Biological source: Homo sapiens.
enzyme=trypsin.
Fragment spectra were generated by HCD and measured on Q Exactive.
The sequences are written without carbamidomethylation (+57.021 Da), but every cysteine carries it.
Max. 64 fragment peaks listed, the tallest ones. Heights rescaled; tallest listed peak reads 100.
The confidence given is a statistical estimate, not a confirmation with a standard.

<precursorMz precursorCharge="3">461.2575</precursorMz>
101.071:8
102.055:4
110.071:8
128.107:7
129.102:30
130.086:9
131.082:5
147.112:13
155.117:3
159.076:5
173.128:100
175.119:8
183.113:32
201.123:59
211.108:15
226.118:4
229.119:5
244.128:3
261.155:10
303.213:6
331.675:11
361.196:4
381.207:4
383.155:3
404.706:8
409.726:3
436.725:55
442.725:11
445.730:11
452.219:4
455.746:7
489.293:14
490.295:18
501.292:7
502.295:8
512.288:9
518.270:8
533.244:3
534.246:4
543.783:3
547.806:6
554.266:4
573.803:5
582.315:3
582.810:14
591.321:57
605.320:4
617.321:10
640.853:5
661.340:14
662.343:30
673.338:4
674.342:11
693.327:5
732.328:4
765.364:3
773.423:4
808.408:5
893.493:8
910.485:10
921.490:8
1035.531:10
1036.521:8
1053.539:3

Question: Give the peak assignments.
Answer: a2 (173.128), b2 (201.123), y10^2 (591.321), b2-18 (183.113), y1-18 (129.102), y10-17^2 (582.810), y1 (147.112), y5 (617.321), y2 (261.155), y7 (910.485), y1-17 (130.086), y8^2 (512.288), Imm-H (110.071), y7^2 (455.746), y9^2 (547.806), y2^2 (131.082), y11^2 (640.853), SA internal (159.076), Imm-E (102.055), y6 (773.423), y2-17 (244.128), y10-18^2 (582.315)

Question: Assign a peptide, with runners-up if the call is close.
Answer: TVSALHRENLNK (confidence 99%)

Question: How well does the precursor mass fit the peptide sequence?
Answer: Theoretical m/z = 461.2564, thus error = +2.4 ppm.